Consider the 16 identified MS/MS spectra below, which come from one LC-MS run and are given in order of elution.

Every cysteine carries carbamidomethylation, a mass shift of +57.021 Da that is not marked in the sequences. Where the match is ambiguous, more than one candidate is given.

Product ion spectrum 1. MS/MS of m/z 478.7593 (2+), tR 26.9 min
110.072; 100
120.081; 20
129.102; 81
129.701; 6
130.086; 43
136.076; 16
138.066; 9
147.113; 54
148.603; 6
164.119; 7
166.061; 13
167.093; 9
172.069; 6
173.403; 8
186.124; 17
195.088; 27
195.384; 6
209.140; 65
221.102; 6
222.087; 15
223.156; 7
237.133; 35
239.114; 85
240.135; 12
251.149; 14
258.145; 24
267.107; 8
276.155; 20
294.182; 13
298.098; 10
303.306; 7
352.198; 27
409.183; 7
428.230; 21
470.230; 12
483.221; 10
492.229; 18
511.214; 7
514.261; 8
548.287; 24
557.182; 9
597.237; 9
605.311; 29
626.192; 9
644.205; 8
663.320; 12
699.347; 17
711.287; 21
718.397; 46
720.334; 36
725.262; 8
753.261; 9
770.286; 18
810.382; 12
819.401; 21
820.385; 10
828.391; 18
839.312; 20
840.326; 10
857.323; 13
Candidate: THILSEEK (high, 99%)
Mass error: +6.9 ppm
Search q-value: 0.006
Peak labels: 110.072 is immonium H, 239.114 is b2, 129.102 is y1-18, 147.113 is y1, 718.397 is y6, 130.086 is y1-17, 605.311 is y5, 352.198 is b3, 258.145 is y2-18, 428.230 is y7^2, 276.155 is y2, 492.229 is y4, 221.102 is b2-18
Looks chimeric with: HVGDMGNVK (2+, m/z 478.73): 237.133 is b2, 409.183 is b4, 548.287 is y5, 711.287 is b7, 720.334 is y7, 819.401 is y8

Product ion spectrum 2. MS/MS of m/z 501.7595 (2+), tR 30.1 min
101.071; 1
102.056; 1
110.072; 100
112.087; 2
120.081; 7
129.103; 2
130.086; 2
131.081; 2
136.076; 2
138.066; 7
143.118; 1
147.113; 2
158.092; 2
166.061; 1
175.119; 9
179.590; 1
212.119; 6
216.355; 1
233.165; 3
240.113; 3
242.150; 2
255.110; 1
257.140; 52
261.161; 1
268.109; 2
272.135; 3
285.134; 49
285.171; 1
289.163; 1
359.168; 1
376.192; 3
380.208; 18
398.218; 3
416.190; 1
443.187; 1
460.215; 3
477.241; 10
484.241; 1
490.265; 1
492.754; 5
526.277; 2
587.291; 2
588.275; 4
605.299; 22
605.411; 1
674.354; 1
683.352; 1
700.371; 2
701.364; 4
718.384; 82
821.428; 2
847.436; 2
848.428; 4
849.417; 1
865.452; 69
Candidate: HFLQTSNR (high, 99%)
Mass error: +0.2 ppm
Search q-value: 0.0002
Peak labels: 110.072 is immonium H, 718.384 is y6, 865.452 is y7, 257.140 is a2, 285.134 is b2, 605.299 is y5, 380.208 is b3-18, 477.241 is y4, 175.119 is y1, 120.081 is immonium F, 492.754 is precursor-18^2, 588.275 is y5-17, 701.364 is y6-17, 848.428 is y7-17, 376.192 is y3, 398.218 is b3, 460.215 is y4-17, 233.165 is int FL-28, 272.135 is y2-17, 587.291 is y5-18, 526.277 is b4, 847.436 is y7-18, 700.371 is y6-18, 112.087 is immonium R-17, 158.092 is y1-17, 242.150 is int LQ, 261.161 is int FL, 359.168 is y3-17, 101.071 is immonium Q, 289.163 is y2, 490.265 is int FLQT

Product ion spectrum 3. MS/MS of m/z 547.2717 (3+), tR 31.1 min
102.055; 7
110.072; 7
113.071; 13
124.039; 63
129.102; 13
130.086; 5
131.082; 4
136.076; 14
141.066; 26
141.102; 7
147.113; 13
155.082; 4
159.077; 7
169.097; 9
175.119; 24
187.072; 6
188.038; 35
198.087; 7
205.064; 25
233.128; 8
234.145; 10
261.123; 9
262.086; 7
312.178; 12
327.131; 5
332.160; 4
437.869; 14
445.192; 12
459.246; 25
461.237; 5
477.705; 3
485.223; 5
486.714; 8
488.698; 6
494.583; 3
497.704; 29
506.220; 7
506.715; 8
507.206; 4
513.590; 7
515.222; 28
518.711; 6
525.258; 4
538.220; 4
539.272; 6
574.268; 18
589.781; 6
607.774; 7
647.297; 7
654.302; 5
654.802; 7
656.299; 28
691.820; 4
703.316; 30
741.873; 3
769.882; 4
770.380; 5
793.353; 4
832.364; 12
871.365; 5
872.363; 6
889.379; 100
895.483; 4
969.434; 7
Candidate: TGGHRPQISDEEVSK (high, 99%)
Mass error: -1.8 ppm
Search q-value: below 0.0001
Peak labels: 141.066 is b2-18, 574.268 is y5-17, 129.102 is y1-18, 147.113 is y1, 234.145 is y2, 110.072 is immonium H, 102.055 is immonium E, 159.077 is b2, 198.087 is b3-18, 513.590 is y14^3, 654.802 is b12^2 13C, 589.781 is b11^2, 130.086 is y1-17, 770.380 is y14^2 13C, 654.302 is b12^2, 769.882 is y14^2, 525.258 is b10^2, 793.353 is y7, 131.082 is a2, 494.583 is y13^3

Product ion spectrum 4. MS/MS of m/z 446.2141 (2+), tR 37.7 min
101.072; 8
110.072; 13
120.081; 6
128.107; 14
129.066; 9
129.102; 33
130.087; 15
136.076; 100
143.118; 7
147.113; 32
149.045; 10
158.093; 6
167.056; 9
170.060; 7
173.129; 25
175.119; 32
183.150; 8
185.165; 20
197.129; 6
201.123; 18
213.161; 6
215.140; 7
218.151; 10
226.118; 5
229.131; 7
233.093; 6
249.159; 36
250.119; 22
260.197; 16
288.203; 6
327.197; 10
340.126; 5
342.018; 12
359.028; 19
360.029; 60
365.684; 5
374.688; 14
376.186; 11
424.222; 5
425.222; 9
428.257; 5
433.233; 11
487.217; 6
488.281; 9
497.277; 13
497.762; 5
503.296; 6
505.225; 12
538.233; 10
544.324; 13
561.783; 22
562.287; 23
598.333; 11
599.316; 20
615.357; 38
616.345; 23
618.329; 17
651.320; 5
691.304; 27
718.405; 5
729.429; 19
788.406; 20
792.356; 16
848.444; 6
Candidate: VTWENDK (high, 98%)
Mass error: +0.3 ppm
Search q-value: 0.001
Taxon: Candida albicans
Peak labels: 129.102 is y1-18, 147.113 is y1, 691.304 is y5, 173.129 is a2, 201.123 is b2, 792.356 is y6, 130.087 is y1-17, 505.225 is y4, 376.186 is y3, 487.217 is y4-18

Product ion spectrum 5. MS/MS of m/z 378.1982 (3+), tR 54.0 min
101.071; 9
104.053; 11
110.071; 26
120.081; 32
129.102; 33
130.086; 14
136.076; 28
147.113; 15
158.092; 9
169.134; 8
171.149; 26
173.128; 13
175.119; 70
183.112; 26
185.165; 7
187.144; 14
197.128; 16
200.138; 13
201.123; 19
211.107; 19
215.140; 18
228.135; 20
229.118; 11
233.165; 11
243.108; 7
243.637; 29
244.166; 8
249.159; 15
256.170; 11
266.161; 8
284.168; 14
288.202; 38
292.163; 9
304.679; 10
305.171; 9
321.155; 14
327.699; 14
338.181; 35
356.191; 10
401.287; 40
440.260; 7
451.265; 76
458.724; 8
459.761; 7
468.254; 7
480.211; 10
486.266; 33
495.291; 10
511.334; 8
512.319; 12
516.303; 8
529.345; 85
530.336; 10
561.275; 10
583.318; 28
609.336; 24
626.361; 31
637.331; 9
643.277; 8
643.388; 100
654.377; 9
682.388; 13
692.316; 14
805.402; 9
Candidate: VVELMNYHK (fairly high, 90%)
Mass error: -1.7 ppm
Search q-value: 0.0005
Peak labels: 129.102 is y1-18, 136.076 is immonium Y, 171.149 is a2, 110.071 is immonium H, 147.113 is y1, 692.316 is y5, 284.168 is y2, 130.086 is y1-17, 104.053 is immonium M, 561.275 is y4, 805.402 is y6, 458.724 is y7-18^2, 266.161 is y2-18

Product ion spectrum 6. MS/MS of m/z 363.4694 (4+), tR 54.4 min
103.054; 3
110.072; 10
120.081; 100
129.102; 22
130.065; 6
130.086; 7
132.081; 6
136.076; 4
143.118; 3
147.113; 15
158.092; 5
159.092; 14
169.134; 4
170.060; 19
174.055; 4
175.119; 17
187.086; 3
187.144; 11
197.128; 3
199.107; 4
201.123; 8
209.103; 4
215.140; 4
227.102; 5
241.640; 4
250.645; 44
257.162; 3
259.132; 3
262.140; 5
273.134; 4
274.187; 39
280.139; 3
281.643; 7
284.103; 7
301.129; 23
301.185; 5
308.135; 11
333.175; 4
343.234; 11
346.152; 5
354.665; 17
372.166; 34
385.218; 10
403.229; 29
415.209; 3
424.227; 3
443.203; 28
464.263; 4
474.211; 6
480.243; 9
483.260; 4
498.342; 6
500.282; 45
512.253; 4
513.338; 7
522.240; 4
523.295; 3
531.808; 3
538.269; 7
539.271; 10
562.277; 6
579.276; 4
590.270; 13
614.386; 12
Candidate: FLKPLNHLQAAAK (fairly high, 90%)
Mass error: +2.0 ppm
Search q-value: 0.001
Peak labels: 120.081 is immonium F, 129.102 is y1-18, 147.113 is y1, 110.072 is immonium H, 201.123 is y2-17, 130.086 is y1-17, 301.185 is y6^2, 531.808 is y10^2, 523.295 is y10-17^2

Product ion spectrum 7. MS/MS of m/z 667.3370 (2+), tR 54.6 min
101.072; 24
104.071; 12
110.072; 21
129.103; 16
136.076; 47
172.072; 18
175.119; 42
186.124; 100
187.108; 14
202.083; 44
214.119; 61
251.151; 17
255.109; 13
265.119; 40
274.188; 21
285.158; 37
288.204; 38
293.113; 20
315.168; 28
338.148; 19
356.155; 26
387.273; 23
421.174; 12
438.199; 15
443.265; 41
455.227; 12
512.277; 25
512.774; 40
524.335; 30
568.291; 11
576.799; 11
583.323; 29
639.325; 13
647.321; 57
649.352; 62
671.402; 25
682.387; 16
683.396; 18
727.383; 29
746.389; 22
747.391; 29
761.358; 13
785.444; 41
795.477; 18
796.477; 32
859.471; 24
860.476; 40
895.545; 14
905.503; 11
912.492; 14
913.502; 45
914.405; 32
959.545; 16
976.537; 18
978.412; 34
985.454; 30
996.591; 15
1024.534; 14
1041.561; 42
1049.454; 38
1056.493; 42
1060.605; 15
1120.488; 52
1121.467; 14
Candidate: YEQQNFHLVR (high, 99%)
Mass error: +1.5 ppm
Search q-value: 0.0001
Peak labels: 136.076 is immonium Y, 913.502 is y7, 1041.561 is y8, 175.119 is y1, 785.444 is y6, 265.119 is a2, 512.774 is y8-17^2, 524.335 is y4, 671.402 is y5, 101.072 is immonium Q, 387.273 is y3, 110.072 is immonium H, 274.188 is y2, 293.113 is b2, 1024.534 is y8-17, 421.174 is b3, 576.799 is y9-18^2

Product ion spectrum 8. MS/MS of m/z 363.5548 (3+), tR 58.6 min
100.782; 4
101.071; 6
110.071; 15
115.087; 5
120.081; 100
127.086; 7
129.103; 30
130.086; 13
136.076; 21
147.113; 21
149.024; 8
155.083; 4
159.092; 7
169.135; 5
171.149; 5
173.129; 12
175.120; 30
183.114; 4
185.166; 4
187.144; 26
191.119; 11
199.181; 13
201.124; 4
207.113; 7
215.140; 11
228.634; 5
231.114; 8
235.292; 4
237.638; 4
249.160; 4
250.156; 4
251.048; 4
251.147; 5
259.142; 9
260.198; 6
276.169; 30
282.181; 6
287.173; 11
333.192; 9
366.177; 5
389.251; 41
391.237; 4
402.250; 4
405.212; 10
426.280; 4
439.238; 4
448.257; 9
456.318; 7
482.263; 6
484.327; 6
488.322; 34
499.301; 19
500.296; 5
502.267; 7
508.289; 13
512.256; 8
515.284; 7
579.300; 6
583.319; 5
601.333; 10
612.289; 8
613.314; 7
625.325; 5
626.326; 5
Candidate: FKEPVVLTR (high, 98%)
Mass error: +3.3 ppm
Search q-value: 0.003
Peak labels: 120.081 is immonium F, 389.251 is y3, 488.322 is y4, 175.120 is y1, 276.169 is b2, 601.333 is b5, 405.212 is b3, 259.142 is b2-17, 502.267 is b4, 583.319 is b5-18

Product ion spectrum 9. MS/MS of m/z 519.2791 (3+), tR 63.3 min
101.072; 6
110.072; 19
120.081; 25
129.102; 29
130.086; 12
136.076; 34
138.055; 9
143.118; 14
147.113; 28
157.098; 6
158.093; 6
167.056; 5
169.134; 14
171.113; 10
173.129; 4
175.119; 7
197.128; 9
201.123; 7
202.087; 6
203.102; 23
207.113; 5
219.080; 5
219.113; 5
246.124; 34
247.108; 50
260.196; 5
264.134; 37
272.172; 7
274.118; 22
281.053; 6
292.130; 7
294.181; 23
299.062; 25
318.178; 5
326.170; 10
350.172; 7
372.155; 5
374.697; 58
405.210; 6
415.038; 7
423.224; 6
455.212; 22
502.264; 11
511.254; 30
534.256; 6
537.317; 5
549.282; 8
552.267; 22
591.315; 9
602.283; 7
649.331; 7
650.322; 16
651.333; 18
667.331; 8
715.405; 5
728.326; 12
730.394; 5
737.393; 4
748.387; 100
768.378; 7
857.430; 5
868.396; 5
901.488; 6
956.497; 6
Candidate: VGGTTAIVAHFPSNGK (high, 99%)
Mass error: +0.0 ppm
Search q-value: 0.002
Peak labels: 129.102 is a2, 147.113 is y1, 120.081 is immonium F, 110.072 is immonium H, 130.086 is y1-17, 502.264 is y5, 768.378 is y7-18, 649.331 is y6, 157.098 is b2, 956.497 is y9, 405.210 is y4, 318.178 is y3, 857.430 is y8
Looks chimeric with: QYPVEEFK (2+, m/z 520.26): 292.130 is b2, 294.181 is y2, 423.224 is y3, 552.267 is y4, 651.333 is y5, 748.387 is y6

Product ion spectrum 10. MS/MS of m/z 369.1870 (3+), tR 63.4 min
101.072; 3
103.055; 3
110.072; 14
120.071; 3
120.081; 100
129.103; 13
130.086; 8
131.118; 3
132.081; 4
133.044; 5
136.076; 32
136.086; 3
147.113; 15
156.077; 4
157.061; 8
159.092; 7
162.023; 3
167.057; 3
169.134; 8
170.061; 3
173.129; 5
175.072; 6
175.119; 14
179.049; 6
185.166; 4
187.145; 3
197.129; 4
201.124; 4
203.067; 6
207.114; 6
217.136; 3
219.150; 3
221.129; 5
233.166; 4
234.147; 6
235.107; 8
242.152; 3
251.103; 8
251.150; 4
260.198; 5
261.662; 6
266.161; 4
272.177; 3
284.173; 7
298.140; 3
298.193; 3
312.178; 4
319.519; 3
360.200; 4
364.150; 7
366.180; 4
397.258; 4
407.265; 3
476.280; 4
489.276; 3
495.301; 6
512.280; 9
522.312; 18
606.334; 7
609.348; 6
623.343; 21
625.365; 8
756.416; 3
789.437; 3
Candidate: FSDFSPLHR (high, 99%)
Mass error: +3.5 ppm
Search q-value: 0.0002
Peak labels: 120.081 is immonium F, 522.312 is y4, 110.072 is immonium H, 175.119 is y1, 235.107 is b2, 207.114 is a2, 609.348 is y5, 261.662 is y4^2, 312.178 is y2, 756.416 is y6

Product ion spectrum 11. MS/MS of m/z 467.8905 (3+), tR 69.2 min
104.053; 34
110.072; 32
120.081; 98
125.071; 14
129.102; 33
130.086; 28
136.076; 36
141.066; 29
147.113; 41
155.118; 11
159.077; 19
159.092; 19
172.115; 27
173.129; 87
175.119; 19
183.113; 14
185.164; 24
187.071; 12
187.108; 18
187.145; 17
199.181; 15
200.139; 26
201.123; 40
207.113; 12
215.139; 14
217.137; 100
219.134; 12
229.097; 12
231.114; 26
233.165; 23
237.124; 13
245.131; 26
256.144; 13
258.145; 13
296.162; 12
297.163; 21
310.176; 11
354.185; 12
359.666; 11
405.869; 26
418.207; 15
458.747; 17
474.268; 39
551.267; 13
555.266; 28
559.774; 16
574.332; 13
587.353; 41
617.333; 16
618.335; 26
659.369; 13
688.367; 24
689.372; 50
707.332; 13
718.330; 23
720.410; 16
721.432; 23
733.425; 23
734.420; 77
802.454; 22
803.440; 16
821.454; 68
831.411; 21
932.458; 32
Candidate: ADPWTLYHENR (high, 99%)
Mass error: +1.7 ppm
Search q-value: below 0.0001
Peak labels: 136.076 is immonium Y, 110.072 is immonium H, 932.458 is y7, 555.266 is y4, 405.869 is y9^3, 718.330 is y5, 831.411 is y6, 159.092 is immonium W, 175.119 is y1, 159.077 is a2, 559.774 is y8^2, 418.207 is y3, 551.267 is y8-17^2, 187.071 is b2, 359.666 is y5^2
Looks chimeric with: LSFINNVK (2+, m/z 467.77): 147.113 is y1, 201.123 is b2, 474.268 is y4, 587.353 is y5, 734.420 is y6, 821.454 is y7

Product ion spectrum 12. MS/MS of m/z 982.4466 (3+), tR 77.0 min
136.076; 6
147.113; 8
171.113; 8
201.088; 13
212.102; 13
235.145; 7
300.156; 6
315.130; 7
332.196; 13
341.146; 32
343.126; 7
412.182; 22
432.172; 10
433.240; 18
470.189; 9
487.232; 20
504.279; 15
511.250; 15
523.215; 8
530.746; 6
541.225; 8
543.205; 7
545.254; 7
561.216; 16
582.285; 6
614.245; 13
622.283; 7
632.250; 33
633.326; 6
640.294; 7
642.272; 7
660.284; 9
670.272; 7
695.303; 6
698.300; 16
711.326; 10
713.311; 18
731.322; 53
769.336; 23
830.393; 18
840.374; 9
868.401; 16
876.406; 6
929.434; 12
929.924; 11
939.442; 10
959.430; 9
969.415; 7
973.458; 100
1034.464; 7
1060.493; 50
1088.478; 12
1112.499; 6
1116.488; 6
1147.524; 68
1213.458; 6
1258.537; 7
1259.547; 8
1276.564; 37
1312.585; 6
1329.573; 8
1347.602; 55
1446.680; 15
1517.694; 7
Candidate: ADSSAEAVVEEPNEAVAESSPNEEATGQK (high, 99%)
Mass error: +4.1 ppm
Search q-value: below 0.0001
Peak labels: 973.458 is y9, 1147.524 is y11, 1347.602 is y13, 731.322 is b8, 1060.493 is y10, 1276.564 is y12, 632.250 is b7, 341.146 is int EPN, 412.182 is int PNEA, 487.232 is y9^2, 830.393 is b9, 713.311 is b8-18, 433.240 is y4, 561.216 is b6, 504.279 is y5, 1446.680 is y14, 511.250 is int PNEAV, 614.245 is b7-18, 212.102 is int PN, 332.196 is y3, 201.088 is int AE, 929.434 is y18^2, 1088.478 is b11, 432.172 is b5, 959.430 is b10, 470.189 is int EEPN, 541.225 is int PNEEA, 1259.547 is y12-17, 147.113 is y1, 171.113 is int AV, 315.130 is int NEA, 1258.537 is y12-18, 543.205 is b6-18, 343.126 is b4-18, 1517.694 is y15, 642.272 is int PNEEAT, 300.156 is int EAV, 530.746 is y10^2, 582.285 is int PNEAVA, 633.326 is y6, 876.406 is y8

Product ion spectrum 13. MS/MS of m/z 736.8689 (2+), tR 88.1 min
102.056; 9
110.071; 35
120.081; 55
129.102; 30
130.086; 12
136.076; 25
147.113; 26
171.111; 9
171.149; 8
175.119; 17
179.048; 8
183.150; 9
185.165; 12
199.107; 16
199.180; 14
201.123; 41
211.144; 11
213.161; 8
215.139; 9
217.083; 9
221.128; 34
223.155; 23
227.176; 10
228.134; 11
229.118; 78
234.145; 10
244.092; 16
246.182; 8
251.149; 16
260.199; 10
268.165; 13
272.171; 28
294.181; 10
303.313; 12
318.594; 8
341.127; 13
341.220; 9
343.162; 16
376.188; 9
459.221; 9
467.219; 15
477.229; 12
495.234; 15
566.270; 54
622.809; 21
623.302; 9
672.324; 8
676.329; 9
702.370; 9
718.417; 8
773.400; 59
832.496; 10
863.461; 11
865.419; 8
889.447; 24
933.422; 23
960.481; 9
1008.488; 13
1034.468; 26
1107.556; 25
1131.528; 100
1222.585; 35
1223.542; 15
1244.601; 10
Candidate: VELPTCPVCLER (high, 99%)
Mass error: +4.7 ppm
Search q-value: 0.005
Peak labels: 1131.528 is y9, 229.118 is b2, 773.400 is y6, 566.270 is y9^2, 201.123 is a2, 1034.468 is y8, 933.422 is y7, 622.809 is y10^2, 175.119 is y1, 467.219 is y7^2, 1244.601 is y10, 102.056 is immonium E

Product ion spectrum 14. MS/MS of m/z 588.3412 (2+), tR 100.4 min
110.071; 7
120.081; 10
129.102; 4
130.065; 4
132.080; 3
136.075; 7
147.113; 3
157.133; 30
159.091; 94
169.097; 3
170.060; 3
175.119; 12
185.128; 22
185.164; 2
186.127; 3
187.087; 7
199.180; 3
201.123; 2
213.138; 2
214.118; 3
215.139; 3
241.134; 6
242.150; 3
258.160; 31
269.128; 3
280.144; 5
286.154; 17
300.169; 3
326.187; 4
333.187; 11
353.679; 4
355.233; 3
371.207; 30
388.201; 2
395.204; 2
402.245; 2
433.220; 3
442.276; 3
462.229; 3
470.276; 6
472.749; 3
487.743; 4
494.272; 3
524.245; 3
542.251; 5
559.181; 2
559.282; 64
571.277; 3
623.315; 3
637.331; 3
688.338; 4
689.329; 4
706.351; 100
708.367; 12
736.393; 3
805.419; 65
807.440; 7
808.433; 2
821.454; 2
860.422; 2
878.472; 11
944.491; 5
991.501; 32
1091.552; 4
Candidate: LALGIALEGYR (fairly high, 90%)
Mass error: -2.7 ppm
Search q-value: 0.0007
Peak labels: 157.133 is a2, 185.128 is b2, 175.119 is y1, 708.367 is y6, 878.472 is y8, 136.075 is immonium Y, 637.331 is y5, 355.233 is b4, 524.245 is y4, 821.454 is y7, 395.204 is y3

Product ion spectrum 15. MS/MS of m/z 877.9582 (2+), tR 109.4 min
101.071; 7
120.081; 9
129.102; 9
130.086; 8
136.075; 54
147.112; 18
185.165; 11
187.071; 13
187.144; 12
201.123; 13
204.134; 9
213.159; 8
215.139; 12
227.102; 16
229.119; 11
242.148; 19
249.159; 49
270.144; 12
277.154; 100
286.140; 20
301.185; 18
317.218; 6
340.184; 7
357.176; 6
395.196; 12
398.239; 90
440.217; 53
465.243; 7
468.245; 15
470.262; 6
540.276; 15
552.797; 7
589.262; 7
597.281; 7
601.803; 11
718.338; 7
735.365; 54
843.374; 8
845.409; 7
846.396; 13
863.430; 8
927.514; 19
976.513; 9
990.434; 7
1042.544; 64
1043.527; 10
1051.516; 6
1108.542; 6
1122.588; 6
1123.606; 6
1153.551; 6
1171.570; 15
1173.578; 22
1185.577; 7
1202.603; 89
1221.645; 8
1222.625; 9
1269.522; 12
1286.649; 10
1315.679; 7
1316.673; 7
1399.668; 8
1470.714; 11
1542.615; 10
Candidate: YLYLPEIQPYDNVK (high, 99%)
Mass error: +5.2 ppm
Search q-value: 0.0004
Peak labels: 277.154 is b2, 1202.603 is y10, 136.075 is immonium Y, 735.365 is y6, 440.217 is b3, 249.159 is a2, 242.148 is int IQ, 147.112 is y1, 227.102 is int PE, 468.245 is int PEIQ, 846.396 is y7-17, 601.803 is y10^2, 976.513 is y8, 129.102 is y1-18, 863.430 is y7, 130.086 is y1-17, 845.409 is y7-18, 101.071 is immonium Q, 718.338 is y6-17, 1316.673 is y11 13C, 1315.679 is y11, 1185.577 is y10-17, 340.184 is int LPE, 589.262 is int PYDNV

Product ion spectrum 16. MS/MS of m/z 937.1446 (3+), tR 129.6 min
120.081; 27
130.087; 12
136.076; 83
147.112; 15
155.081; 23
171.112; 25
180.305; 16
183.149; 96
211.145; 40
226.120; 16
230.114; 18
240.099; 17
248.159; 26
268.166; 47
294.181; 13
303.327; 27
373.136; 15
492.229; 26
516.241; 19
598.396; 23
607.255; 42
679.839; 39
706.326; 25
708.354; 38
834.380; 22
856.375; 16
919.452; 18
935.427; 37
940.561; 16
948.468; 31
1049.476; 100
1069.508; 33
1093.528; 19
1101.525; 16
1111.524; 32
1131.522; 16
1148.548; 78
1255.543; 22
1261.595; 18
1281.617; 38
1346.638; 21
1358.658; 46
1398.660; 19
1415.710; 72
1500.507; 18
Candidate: GLPIGTSYSLEYLGPIVNTQVDDETK (high, 99%)
Mass error: +1.8 ppm
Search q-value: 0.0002
Peak labels: 1049.476 is y9, 183.149 is int LP-28, 136.076 is immonium Y, 1148.548 is y10, 1415.710 is y13, 268.166 is b3, 1358.658 is y12, 607.255 is y5, 211.145 is int LP, 679.839 is y12^2, 1281.617 is b12, 708.354 is y13^2, 935.427 is y8, 492.229 is y4, 248.159 is y2, 171.112 is b2, 706.326 is y6, 155.081 is int GP, 834.380 is y7, 516.241 is y9-18^2, 1398.660 is y13-17, 230.114 is int TQ, 1131.522 is y10-17, 147.112 is y1, 130.087 is y1-17

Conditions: Protease for the digest: trypsin. Ions fragmented via HCD.